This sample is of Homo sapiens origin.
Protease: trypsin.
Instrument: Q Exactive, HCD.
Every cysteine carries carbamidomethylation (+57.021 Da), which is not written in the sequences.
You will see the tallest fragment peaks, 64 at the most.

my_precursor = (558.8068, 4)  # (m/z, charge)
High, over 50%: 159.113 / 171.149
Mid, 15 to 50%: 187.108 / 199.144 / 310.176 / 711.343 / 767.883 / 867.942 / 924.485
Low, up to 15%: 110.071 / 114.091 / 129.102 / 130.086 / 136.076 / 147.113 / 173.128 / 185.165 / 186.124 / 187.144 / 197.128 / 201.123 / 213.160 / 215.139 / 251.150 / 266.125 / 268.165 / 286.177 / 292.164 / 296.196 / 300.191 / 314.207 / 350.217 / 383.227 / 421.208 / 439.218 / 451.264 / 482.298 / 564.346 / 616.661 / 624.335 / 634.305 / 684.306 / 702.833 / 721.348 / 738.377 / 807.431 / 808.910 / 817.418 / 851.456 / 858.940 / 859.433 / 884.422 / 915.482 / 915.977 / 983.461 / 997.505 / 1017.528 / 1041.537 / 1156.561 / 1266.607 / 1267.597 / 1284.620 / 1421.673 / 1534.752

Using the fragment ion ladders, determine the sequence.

Charge 4+ and m/z 558.8068 put the neutral mass of the precursor at 2231.198 Da.

Start at 19.018 (water plus a proton) and follow the y series from the C-terminus:
y1 147.113: +128.095 = K
y2 310.176: +163.063 = Y
y3 439.218: +129.042 = E
y5 624.335: +185.117 = tentatively G + K, order unknown
y6 738.377: +114.042 = N
y7 851.456: +113.079 = L/I
y8 1041.537: +190.081 = W(+3.99)
y9 1156.561: +115.024 = D
y10 1284.620: +128.059 = Q
y11 1421.673: +137.053 = H
y12 1534.752: +113.079 = L/I
Subtract the last y ion from the whole peptide (MH+): 697.45 = a stretch of undetermined residues

Starting from a proton (1.007), the b series reads from the N-terminus:
b2 199.144: +198.137 = a gap consistent with V + V
b3 286.177: +87.033 = S

Across the two ladders, b 286.177 to the complement of y 1534.752: 412.28 = a stretch of undetermined residues

The steps fix (198.137 Da)S(412.28 Da)LHQDW(+3.99)LN(185.117 Da)EYK, where a mass stands for residues that they leave open. Leu and Ile weigh the same, so both are written L.

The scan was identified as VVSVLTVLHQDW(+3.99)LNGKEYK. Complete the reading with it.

VV weighs 198.137, for the gap of 198.137.
VLTV weighs 412.269, for the gap of 412.28.
GK weighs 185.116, for the gap of 185.117.
Calculated mass 2231.195 Da; observed 2231.198 Da.

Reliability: 0.90
Peaks accounted for: 159.113 = internal-VS-CO; 171.149 = a2; 187.108 = internal-VS; 924.485 = y15++; 867.942 = y14++; 199.144 = b2; 711.343 = y11++; 767.883 = y12++; 310.176 = y2; 1284.620 = y10; 738.377 = y6; 817.418 = y13++; 129.102 = y1-H2O; 296.196 = internal-VLT-H2O; 110.071 = Imm-H; 268.165 = b3-H2O; 1156.561 = y9; 915.977 = y15-NH3++; 1421.673 = y11; 251.150 = internal-LH; 624.335 = y5; 915.482 = y15-H2O++; 147.113 = y1; 1267.597 = y10-NH3; 215.139 = internal-LT; 185.165 = internal-VL-CO; 1041.537 = y8; 173.128 = internal-TV-CO; 300.191 = internal-SVL; 439.218 = y3; 859.433 = y14-NH3++; 201.123 = internal-TV; 187.144 = internal-LT-CO; 421.208 = y3-H2O; 286.177 = b3; 851.456 = y7; 314.207 = internal-VLT; 616.661 = y15+++; 197.128 = internal-LT-H2O; 702.833 = y11-NH3++; 451.264 = internal-TVLH; 266.125 = internal-HQ; 130.086 = y1-NH3; 858.940 = y14-H2O++; 1266.607 = y10-H2O; 634.305 = y10-NH3++; 808.910 = y13-NH3++; 213.160 = internal-VL; 350.217 = internal-VLH; 1017.528 = y17++; 1534.752 = y12; 136.076 = Imm-Y; 186.124 = internal-GK; 721.348 = y6-NH3; 292.164 = y2-H2O